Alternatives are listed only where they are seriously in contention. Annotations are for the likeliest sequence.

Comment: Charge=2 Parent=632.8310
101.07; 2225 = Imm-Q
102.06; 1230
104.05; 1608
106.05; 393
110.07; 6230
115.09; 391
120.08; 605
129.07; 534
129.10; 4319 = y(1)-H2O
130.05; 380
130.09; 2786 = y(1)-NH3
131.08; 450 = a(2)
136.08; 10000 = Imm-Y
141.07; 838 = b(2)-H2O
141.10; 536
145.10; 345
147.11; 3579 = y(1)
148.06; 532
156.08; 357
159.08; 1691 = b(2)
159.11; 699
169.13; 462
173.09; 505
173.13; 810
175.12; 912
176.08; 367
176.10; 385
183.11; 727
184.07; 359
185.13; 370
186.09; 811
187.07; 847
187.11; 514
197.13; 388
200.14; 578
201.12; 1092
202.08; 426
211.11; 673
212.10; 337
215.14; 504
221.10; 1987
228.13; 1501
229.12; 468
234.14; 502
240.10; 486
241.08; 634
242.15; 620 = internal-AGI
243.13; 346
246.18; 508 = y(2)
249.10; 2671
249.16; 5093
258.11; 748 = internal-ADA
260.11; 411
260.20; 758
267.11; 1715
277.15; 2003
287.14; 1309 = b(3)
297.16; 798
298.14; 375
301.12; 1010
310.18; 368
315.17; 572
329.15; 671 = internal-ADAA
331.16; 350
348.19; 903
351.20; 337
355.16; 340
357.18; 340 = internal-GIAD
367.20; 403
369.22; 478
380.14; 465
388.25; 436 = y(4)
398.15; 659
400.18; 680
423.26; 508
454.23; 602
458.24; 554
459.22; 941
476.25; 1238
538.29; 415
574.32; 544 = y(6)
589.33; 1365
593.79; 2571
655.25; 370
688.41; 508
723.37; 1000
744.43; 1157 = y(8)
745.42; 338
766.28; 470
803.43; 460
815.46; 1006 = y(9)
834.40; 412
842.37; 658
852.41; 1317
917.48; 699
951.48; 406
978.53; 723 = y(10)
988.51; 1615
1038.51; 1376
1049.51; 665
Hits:
  TGQYAGIADAAVK	99%
PTMs: none; Formula: C55H89N15O19; Theoretical neutral mass: 1263.6459 Da; Share of listed intensity explained: 33%; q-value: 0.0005; From protein: GH25190p (SCaMC, Q8MR46); Precursor neutral mass: 1263.647 Da; Residues the ladder does not order: T1-G2, G6-I7, A8-D9

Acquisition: This sample is of Drosophila melanogaster origin. The proteins had been digested by trypsin. The instrument was Q Exactive, and the fragmentation method was HCD.